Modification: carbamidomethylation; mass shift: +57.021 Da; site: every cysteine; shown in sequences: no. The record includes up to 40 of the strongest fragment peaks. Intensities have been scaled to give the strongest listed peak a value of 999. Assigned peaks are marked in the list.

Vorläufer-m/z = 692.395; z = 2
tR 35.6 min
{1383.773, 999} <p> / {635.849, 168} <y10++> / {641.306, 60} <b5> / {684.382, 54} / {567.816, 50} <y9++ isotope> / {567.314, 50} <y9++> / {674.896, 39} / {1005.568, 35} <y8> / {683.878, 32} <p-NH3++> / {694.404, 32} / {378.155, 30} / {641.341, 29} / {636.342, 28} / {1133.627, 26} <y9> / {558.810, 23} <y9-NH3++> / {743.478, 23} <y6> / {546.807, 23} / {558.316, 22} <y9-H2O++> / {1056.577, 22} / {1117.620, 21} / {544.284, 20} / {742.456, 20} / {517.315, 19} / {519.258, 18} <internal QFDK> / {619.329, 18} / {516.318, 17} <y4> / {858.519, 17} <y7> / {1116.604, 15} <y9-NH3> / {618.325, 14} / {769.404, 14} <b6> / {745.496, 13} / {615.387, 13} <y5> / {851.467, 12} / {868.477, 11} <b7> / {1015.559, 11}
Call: LHQFDKVEIVR
How sure: 99%
Chemical formula: C63H102N18O17 | Calculated mass: 1382.7670 Da | Share of listed intensity explained: 80% | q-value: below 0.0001 | Precursor neutral mass: 1382.775 Da

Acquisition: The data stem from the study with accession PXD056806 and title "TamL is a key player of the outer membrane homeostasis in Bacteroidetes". In terms of species, the sample is from Flavobacterium johnsoniae. Experimental condition: medium: CYE medium. Digest: trypsin. Spectra from timsTOF Pro.